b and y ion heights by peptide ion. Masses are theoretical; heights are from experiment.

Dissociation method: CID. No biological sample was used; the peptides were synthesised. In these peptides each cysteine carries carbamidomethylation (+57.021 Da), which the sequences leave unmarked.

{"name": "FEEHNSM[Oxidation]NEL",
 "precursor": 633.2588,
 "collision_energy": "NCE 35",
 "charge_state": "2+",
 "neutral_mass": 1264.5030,
 "mz_values": [261.1445, 277.1183, 372.6510, 375.1874, 406.1609, 430.6820, 446.1687, 495.2033, 503.1902, 522.2228, 543.2198, 559.7245, 567.7115, 609.2549, 657.2627, 723.2978, 744.2947, 860.3567, 891.3301, 989.3993, 1005.3730, 1134.4156],
 "intensity_values": [4, 4, 4, 5, 4, 2, 4, 31, 15, 4, 13, 100, 60, 7, 4, 4, 4, 2, 13, 7, 18, 2],
 "ion": ["y2", "b2", "b6^2+", "y3", "b3", "y7^2+", "b7^2+", "y8^2+", "b8^2+", "y4", "b4", "y9^2+", "b9^2+", "y5", "b5", "y6", "b6", "y7", "b7", "y8", "b8", "b9"]}

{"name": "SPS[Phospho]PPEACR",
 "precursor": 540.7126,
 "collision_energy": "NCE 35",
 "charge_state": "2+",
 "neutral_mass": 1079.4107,
 "mz_values": [175.1190, 185.0921, 316.6447, 335.1496, 352.0904, 365.1711, 406.1867, 448.6702, 449.1432, 497.1966, 535.2293, 632.2820, 675.2385, 729.3348, 746.2756, 896.3332, 906.3063],
 "intensity_values": [9, 35, 13, 8, 18, 87, 20, 16, 3, 21, 20, 35, 5, 100, 3, 7, 2],
 "ion": ["y1", "b2", "y5^2+", "y2", "b3", "y6^2+", "y3", "y7^2+", "b4", "y8^2+", "y4", "y5", "b6", "y6", "b7", "y7", "b8"]}

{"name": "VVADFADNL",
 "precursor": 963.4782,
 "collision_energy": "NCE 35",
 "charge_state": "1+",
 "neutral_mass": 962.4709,
 "mz_values": [361.1718, 385.2082, 432.2089, 532.2766, 579.2773, 603.3137, 694.3043, 718.3406, 765.3414, 832.3835],
 "intensity_values": [2, 4, 4, 18, 13, 33, 17, 55, 30, 100],
 "ion": ["y3", "b4", "y4", "b5", "y5", "b6", "y6", "b7", "y7", "b8"]}

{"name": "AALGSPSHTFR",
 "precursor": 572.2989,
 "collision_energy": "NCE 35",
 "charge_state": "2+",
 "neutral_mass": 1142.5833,
 "mz_values": [175.1190, 256.1656, 313.1870, 322.1874, 324.1666, 361.1850, 372.6930, 400.2191, 411.7089, 416.2090, 423.2350, 444.7198, 485.2431, 497.2718, 501.2618, 536.7803, 560.2939, 584.3038, 647.3260, 721.3628, 744.3787, 822.4105, 831.4108, 888.4323, 969.4789, 1001.5163],
 "intensity_values": [14, 4, 5, 7, 2, 2, 17, 14, 3, 13, 12, 26, 9, 6, 82, 32, 38, 3, 9, 6, 100, 4, 15, 32, 13, 5],
 "ion": ["y1", "b3", "b4", "y2", "y5^2+", "b8^2+", "y6^2+", "b5", "b9^2+", "y7^2+", "y3", "y8^2+", "b10^2+", "b6", "y9^2+", "y10^2+", "y4", "b7", "y5", "b8", "y6", "b9", "y7", "y8", "b10", "y9"]}

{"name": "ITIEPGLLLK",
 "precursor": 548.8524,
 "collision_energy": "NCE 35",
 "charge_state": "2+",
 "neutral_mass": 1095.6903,
 "mz_values": [215.1390, 260.1969, 320.7232, 328.2231, 373.2809, 441.7866, 457.2657, 492.3104, 640.4392, 724.4240, 769.4818, 837.5081, 882.5659, 950.5921, 983.6136],
 "intensity_values": [31, 2, 2, 3, 4, 23, 30, 12, 97, 3, 44, 2, 100, 3, 12],
 "ion": ["b2", "y2", "y6^2+", "b3", "y3", "y8^2+", "b4", "y9^2+", "y6", "b7", "y7", "b8", "y8", "b9", "y9"]}

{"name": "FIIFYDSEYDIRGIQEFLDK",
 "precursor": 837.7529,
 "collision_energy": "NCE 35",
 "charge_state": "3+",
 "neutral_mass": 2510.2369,
 "mz_values": [261.1598, 374.2438, 521.3123, 553.3036, 609.8457, 684.3755, 748.8908, 810.3907, 813.4121, 856.9282, 914.4416, 995.9733, 1069.5074, 1182.5916],
 "intensity_values": [10, 6, 3, 2, 6, 3, 5, 2, 3, 11, 26, 68, 100, 2],
 "ion": ["b2", "b3", "b4", "y9^2+", "y10^2+", "b5", "y12^2+", "b13^2+", "y13^2+", "y14^2+", "y15^2+", "y16^2+", "y17^2+", "y19^2+"]}

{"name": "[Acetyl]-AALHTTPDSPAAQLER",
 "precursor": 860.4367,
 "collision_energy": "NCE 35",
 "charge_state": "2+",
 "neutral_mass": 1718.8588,
 "mz_values": [304.1616, 417.2456, 435.2350, 436.2352, 493.7487, 517.2511, 536.2827, 542.2751, 545.3042, 552.7697, 588.2882, 592.7990, 616.3413, 637.3304, 643.3228, 687.3784, 711.8522, 734.3832, 768.3943, 773.3808, 784.4312, 803.9128, 849.4101, 871.4632, 936.4421, 986.4902, 1083.5430, 1104.5320, 1175.5691, 1184.5906, 1285.6383, 1303.6277, 1416.7118, 1422.6971, 1545.7544],
 "intensity_values": [1, 4, 23, 3, 2, 3, 16, 1, 4, 2, 3, 2, 4, 16, 1, 3, 27, 1, 9, 2, 12, 10, 9, 45, 3, 5, 100, 2, 3, 36, 38, 3, 1, 6, 3],
 "ion": ["y2", "y3", "b4", "y8^2+", "y9^2+", "b10^2+", "b5", "y10^2+", "y4", "b11^2+", "b12^2+", "y11^2+", "y5", "b6", "y12^2+", "y6", "y13^2+", "b7", "y14^2+", "b15^2+", "y7", "y15^2+", "b8", "y8", "b9", "y9", "y10", "b11", "b12", "y11", "y12", "b13", "b14", "y13", "b15"]}

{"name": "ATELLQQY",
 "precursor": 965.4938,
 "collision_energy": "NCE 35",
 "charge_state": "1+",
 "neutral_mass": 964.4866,
 "mz_values": [302.1347, 310.1397, 415.2187, 438.1983, 528.3028, 551.2824, 656.3614, 664.3665, 784.4199, 793.4091],
 "intensity_values": [2, 4, 13, 15, 36, 11, 55, 9, 100, 7],
 "ion": ["b3", "y2", "b4", "y3", "b5", "y4", "b6", "y5", "b7", "y6"]}

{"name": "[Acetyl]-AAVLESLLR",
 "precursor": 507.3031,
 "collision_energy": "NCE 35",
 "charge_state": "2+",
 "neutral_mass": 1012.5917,
 "mz_values": [175.1190, 185.0921, 284.1605, 288.2030, 397.2445, 401.2871, 415.2607, 450.7793, 488.3191, 526.2872, 613.3192, 617.3617, 726.4033, 730.4457, 829.5142, 839.4873, 900.5513],
 "intensity_values": [17, 9, 64, 66, 51, 20, 15, 18, 39, 25, 20, 74, 29, 100, 7, 34, 1],
 "ion": ["y1", "b2", "b3", "y2", "b4", "y3", "y7^2+", "y8^2+", "y4", "b5", "b6", "y5", "b7", "y6", "y7", "b8", "y8"]}

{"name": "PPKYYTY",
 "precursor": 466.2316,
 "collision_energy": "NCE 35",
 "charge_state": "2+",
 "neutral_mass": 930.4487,
 "mz_values": [182.0812, 195.1128, 243.6392, 283.1288, 323.2078, 325.1708, 369.1789, 375.6947, 417.7053, 446.1922, 486.2711, 609.2555, 649.3344, 737.3505, 750.3821, 834.4033],
 "intensity_values": [79, 2, 6, 33, 14, 3, 1, 35, 50, 5, 8, 3, 36, 9, 86, 100],
 "ion": ["y1", "b2", "b4^2+", "y2", "b3", "b5^2+", "y5^2+", "b6^2+", "y6^2+", "y3", "b4", "y4", "b5", "y5", "b6", "y6"]}

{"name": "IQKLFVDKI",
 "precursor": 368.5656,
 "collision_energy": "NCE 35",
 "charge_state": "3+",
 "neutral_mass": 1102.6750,
 "mz_values": [132.1019, 237.6497, 242.1499, 260.1969, 311.1840, 315.7023, 375.2238, 422.7500, 431.7735, 474.2922, 483.3289, 495.8028, 621.3607, 630.3973, 734.4447],
 "intensity_values": [2, 2, 7, 3, 3, 5, 5, 4, 34, 11, 1, 100, 3, 1, 2],
 "ion": ["y1", "y4^2+", "b2", "y2", "y5^2+", "b5^2+", "y3", "b7^2+", "y7^2+", "y4", "b4", "y8^2+", "y5", "b5", "y6"]}